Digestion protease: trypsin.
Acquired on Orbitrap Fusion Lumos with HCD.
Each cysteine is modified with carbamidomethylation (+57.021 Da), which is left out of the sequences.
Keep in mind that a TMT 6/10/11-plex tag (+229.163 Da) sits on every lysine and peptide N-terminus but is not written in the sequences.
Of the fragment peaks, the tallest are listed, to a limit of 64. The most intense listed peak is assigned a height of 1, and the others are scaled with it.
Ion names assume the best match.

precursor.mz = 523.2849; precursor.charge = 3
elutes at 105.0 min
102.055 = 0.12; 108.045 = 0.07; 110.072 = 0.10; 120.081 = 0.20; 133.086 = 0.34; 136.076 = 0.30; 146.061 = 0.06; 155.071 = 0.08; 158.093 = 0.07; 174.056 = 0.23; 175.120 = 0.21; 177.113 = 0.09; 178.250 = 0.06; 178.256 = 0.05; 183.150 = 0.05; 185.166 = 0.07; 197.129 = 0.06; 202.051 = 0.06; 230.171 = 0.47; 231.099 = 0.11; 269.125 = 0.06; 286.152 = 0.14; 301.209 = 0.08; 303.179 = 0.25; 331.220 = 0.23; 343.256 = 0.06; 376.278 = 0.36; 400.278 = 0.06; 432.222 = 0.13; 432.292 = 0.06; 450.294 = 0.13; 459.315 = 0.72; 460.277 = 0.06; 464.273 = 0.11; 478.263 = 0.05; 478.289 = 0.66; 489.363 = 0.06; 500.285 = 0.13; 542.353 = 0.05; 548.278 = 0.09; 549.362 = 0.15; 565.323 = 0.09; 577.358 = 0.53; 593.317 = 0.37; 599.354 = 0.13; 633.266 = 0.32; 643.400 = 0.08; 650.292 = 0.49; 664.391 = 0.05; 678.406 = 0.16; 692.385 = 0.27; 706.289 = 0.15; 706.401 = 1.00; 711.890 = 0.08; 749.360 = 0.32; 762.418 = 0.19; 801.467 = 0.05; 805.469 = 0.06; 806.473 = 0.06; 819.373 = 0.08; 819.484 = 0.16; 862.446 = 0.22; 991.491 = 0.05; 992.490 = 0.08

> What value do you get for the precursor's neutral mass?
With 1.00728 as the proton mass, (m/z − 1.00728) × 3 = 1566.833 Da.

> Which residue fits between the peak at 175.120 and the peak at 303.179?
The interval measures 128.059 and matches glutamine (Q), residue mass 128.059.

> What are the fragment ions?
y1 +R at 175.12, y2 +Q at 303.18, y3 +E at 432.22, y4 +W[Dioxidation] at 650.29, y5 +V at 749.36, y6 +L at 862.45, y7 +E at 991.49, b1 +T at 331.22, b2 +F at 478.29, b3 +V at 577.36, b4 +E at 706.40, b5 +L at 819.48, y1-NH3 at 158.09, y2-NH3 at 286.15, y4-NH3 at 633.27, b2-H2O at 460.28, b5-H2O at 801.47, a2 at 450.29, a3 at 549.36, a4 at 678.41, imm(E) at 102.06, imm(F) at 120.08, intact tag at 230.17

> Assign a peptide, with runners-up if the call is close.
TFVELVW[Dioxidation]EQR, probability 90%

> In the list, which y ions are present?
y1, y2, y3, y4, y5, y6 and y7.

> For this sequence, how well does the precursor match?
Compared with the calculated m/z (523.2821), the error amounts to +5.3 ppm.

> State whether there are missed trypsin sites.
Missed sites: 0.